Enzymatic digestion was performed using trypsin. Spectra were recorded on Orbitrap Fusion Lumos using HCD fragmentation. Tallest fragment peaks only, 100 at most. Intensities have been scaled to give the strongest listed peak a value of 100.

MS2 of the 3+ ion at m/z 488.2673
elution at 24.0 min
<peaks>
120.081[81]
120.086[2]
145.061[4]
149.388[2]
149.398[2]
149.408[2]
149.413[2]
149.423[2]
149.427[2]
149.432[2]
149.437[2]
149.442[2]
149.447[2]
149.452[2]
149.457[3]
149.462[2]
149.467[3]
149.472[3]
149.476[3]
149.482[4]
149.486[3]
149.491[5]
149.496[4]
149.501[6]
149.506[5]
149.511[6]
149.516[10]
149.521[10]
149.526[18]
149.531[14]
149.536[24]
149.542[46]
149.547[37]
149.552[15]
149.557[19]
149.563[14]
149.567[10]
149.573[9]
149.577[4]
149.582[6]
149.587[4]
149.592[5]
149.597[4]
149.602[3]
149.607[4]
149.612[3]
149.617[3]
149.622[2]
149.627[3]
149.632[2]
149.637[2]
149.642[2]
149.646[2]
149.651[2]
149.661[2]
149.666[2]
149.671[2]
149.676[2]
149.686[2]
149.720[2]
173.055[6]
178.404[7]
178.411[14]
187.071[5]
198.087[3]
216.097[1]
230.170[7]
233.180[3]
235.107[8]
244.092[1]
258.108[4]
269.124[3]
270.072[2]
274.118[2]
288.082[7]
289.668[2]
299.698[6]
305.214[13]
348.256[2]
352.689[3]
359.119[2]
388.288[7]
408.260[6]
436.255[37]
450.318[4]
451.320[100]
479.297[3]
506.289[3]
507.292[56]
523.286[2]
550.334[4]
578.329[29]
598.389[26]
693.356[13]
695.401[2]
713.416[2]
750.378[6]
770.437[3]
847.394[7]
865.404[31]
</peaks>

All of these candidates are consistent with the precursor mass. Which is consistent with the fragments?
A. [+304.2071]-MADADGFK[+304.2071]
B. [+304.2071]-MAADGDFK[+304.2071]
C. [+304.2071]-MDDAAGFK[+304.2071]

B ([+304.2071]-MAADGDFK[+304.2071]). b and y ions with a match: 8 for A, 11 for B and 5 for C.

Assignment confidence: almost certain
Ion assignments: 451.320 = y1, 120.081 = imm F, 507.292 = b2, 436.255 = b1, 865.404 = b6, 578.329 = b3, 598.389 = y2, 693.356 = b4, 305.214 = whole tag, 288.082 = int(DGD), 847.394 = b6-H2O, 299.698 = y2++, 750.378 = b5, 408.260 = a1, 173.055 = int(DG), 187.071 = int(AD), 258.108 = int(AAD), 550.334 = a3, 145.061 = int(DG-CO), 479.297 = a2, 770.437 = y4, 713.416 = y3, 359.119 = int(ADGD), 695.401 = y3-H2O, 244.092 = int(ADG)